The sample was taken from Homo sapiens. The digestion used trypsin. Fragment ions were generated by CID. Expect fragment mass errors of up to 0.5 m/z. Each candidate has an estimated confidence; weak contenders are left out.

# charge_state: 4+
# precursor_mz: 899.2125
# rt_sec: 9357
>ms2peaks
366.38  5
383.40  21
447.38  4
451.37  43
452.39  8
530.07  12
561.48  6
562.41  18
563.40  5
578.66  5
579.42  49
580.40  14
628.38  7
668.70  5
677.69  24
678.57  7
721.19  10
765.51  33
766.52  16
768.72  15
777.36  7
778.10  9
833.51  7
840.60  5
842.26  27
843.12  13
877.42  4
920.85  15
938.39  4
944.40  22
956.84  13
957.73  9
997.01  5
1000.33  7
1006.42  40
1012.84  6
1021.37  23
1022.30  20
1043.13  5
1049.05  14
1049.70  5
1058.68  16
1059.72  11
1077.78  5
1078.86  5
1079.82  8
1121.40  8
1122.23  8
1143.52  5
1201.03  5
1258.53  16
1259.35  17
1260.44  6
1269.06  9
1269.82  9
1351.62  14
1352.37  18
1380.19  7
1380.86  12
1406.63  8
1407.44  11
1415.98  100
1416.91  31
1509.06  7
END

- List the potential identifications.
  SFIK[+304.2071]DYPVVSIEDPFDQDDWGAWQK[+304.2071]
How sure: near certain, 99%

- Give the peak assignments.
  - 451.37: y1
- 579.42: y2
- 765.51: y3
- 383.40: y3++
- 447.38: y5++
- 956.84: y13++
- 1077.78: y15++
- 1121.40: y16++
- 1269.06: y19++
- 1058.68: b6
- 530.07: b6++
- 578.66: b7++
- 677.69: b9++
- 721.19: b10++
- 842.26: b12++
- 1258.53: b19++
- 1351.62: b20++
- 561.48: y2-H2O
- 562.41: y2-NH3
- 877.42: b5-H2O
- 1021.37: y14++ or b15++
- 452.39: y1 isotope
- 563.40: y2-NH3 isotope
- 580.40: y2 isotope
- 766.52: y3 isotope
- 1059.72: b6 isotope

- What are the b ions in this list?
  b6, b7, b9, b10, b12, b19 and b20.